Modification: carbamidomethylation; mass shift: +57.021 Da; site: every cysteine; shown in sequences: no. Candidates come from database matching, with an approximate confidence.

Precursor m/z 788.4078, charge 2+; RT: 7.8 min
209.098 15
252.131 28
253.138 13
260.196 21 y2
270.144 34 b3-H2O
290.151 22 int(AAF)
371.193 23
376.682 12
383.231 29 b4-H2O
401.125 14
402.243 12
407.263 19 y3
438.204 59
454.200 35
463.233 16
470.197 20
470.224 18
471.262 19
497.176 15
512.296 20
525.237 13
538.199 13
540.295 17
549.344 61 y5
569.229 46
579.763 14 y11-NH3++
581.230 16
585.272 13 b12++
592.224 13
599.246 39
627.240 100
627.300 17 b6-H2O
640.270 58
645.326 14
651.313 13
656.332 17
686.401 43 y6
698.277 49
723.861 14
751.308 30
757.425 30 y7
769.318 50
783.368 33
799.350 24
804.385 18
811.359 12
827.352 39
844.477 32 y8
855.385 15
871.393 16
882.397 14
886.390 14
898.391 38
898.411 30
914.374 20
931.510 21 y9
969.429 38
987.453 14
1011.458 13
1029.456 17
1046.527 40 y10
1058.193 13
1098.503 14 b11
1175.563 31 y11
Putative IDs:
- LSSLEDSSAHAAFLK (confidence 99%)
PTMs: none
Monoisotopic mass: 1574.7940 Da
Error: +4.4 ppm
Bonds covered: 10 of 14
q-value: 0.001
Protein: Protein SRL3 (SRL3, P36167)
Position in protein: 180-194
Taxon: Saccharomyces cerevisiae
Peptide ends: one end was not made by the enzyme

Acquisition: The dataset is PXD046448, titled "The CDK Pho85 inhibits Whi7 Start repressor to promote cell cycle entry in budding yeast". Organism(s): Saccharomyces cerevisiae. Recorded for this sample: genotype: wild type. Proteins were digested with trypsin.